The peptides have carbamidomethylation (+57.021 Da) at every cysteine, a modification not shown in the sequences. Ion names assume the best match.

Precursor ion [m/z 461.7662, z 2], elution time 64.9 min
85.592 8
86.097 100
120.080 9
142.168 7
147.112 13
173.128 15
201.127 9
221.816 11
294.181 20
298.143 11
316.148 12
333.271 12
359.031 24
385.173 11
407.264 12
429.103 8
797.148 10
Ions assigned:
ion	m/z
y1	147.112
y2	294.181
y3	407.264
b2	201.127
b3	316.148
b3-H2O	298.143
b4-H2O	385.173
a2	173.128
immonium L/I	86.097
immonium F	120.080
Best hit: LSDSILFK (near certain, 99%)
Modified residues: none; Precursor error: +0.8 ppm; Explained intensity: 73%; Bonds covered: 5 of 7; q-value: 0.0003; Precursor neutral mass: 921.518 Da; Stretches of unproven order: L1-S2, S4-I5

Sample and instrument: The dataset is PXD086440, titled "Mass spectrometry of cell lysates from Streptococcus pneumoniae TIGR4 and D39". The study covers Streptococcus pneumoniae TIGR4 and Streptococcus pneumoniae D39. Recorded for this sample: strain: TIGR4; genotype: wild type; material: cell lysate; extract: size-exclusion fractions 4-5, >10 kDa, SDS-PAGE band. The digesting enzyme was trypsin. Spectra were acquired on Q Exactive HF.